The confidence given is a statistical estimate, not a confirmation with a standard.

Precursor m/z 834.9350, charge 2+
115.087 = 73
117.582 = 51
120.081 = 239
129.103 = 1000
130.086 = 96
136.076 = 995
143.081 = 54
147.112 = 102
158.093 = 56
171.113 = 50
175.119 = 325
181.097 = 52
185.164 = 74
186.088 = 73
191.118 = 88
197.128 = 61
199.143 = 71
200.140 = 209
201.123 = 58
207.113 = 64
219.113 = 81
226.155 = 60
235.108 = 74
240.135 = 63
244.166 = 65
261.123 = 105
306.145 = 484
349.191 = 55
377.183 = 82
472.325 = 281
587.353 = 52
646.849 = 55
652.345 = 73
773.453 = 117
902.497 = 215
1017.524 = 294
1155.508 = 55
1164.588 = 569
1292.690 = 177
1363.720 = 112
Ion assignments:
y1	175.12
y4	472.33
y5	587.35
y7	773.45
y8	902.50
y9	1017.52
y10	1164.59
y11	1292.69
y11++	646.85
y12	1363.72
b2	143.08
b3	306.15
b4	377.18
b6	652.35
y1-NH3	158.09
a2	115.09
AK internal	200.14
AY-CO internal	207.11
AY internal	235.11
F immonium	120.08
Y immonium	136.08
Putative peptide: AAYAKFDESVDLALR
Est. probability: 99%
Next best: nothing close
PTMs: none
Chemical formula: C75H117N19O24
Explained intensity: 67%
Taxon: Nitrospira moscoviensis
Measured neutral mass: 1667.855 Da
Order not fixed by the main ion series: S9-V10, L12-L14

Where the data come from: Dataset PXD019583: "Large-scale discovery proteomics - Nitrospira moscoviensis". The sample is from Nitrospira moscoviensis. Peptides were generated by digestion with trypsin. Source instrument: Q Exactive.